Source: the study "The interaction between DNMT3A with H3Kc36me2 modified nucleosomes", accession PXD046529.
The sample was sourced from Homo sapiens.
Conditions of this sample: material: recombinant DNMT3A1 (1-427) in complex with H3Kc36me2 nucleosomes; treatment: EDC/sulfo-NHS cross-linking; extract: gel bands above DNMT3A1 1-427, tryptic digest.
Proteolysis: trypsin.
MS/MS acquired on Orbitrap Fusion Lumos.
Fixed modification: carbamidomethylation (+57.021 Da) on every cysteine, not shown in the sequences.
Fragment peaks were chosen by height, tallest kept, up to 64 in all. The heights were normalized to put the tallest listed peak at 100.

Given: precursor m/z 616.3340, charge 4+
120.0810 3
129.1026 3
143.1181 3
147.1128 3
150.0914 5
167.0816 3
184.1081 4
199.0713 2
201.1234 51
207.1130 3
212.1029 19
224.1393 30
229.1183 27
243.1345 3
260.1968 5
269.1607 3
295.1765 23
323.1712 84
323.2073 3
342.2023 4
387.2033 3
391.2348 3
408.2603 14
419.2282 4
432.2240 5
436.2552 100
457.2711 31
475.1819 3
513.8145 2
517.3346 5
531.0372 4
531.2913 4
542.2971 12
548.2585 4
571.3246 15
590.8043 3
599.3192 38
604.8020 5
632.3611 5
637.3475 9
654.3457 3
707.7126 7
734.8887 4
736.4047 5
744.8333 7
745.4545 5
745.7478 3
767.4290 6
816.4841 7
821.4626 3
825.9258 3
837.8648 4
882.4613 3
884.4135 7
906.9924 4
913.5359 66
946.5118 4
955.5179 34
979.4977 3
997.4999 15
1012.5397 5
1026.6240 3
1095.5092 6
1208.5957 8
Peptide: DLLPNPPKTW[Oxidation]EEIPALDKELK 55% or DLLPNPP[Oxidation]KTWEEIPALDKELK 15%
Precursor neutral mass: 2461.307 Da
Ion assignments, assuming the first: {"147.1128": "y1", "260.1968": "y2", "517.3346": "y4", "632.3611": "y5", "816.4841": "y7", "913.5359": "y8", "457.2711": "y8 2+", "1026.6240": "y9", "513.8145": "y9 2+", "906.9924": "y15 2+", "955.5179": "y16 2+", "637.3475": "y16 3+", "1012.5397": "y17 2+", "707.7126": "y18 3+", "531.0372": "y18 4+", "229.1183": "b2", "342.2023": "b3", "129.1026": "y1-H2O", "734.8887": "y12-H2O 2+", "946.5118": "y16-H2O 2+", "201.1234": "a2", "323.2073": "PPK internal", "432.2240": "KTW[Oxidation] internal", "654.3457": "PALDKE internal", "531.2913": "y18 4+ isotope"}